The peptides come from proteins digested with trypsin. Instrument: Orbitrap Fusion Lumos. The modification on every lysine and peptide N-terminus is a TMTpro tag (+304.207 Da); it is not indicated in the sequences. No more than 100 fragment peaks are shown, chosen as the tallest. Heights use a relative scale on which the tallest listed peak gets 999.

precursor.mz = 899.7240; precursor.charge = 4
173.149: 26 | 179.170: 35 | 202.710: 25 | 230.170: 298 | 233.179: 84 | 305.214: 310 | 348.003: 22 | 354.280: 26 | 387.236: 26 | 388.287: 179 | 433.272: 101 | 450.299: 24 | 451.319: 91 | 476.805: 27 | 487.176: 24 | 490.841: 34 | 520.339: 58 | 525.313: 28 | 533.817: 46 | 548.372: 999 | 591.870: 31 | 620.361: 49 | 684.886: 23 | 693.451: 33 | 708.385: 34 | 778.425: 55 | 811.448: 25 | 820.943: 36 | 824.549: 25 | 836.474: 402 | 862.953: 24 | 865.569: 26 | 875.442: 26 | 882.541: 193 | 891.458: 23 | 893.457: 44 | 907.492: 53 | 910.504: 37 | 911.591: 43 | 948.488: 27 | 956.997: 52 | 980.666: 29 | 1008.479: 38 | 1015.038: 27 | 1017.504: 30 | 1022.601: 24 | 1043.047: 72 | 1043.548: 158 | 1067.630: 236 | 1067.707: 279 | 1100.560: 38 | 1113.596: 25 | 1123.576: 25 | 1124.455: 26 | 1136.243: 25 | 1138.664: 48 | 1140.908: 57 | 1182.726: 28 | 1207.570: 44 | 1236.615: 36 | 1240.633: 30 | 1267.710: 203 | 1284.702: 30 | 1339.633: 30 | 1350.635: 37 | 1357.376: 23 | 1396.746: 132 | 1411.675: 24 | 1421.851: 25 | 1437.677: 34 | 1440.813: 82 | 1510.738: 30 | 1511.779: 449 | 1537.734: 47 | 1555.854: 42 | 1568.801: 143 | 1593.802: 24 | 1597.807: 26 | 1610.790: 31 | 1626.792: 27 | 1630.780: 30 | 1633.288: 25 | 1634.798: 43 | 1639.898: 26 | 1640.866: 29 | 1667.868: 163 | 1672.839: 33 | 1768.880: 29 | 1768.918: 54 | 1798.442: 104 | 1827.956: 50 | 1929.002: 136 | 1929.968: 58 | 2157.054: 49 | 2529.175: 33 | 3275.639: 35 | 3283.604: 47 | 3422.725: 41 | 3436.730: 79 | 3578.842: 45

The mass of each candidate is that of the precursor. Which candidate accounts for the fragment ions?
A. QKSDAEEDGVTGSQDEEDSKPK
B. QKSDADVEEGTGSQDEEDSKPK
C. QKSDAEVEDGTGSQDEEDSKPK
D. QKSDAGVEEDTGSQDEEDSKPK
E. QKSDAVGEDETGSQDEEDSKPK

Candidate A.

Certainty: near certain
Peak identities: y2 = 548.372 | b8 = 1511.779 | intact tag = 305.214 | y4 = 1067.707 | b4 = 1067.630 | b6 = 1267.710 | b10 = 1667.868 | y14^2 isotope = 1043.548 | b9 = 1568.801 | y12 = 1929.002 | b7 = 1396.746 | prec^2 = 1798.442 | b1 = 433.272 | y1 = 451.319 | y7 = 1440.813 | y14^2 = 1043.047 | int. KS = 520.339 | y8^2 = 778.425 | b11 = 1768.918 | b13^2 = 956.997 | y11 = 1827.956 | b5 = 1138.664 | b17^2 = 1207.570 | y8 = 1555.854 | y15^2 = 1100.560 | y3^2 = 490.841 | b18 = 2529.175 | y5^2 = 591.870 | y3 = 980.666 | y5 = 1182.726 | b4-H2O^2 = 525.313 | b3^2 = 476.805 | b2 = 865.569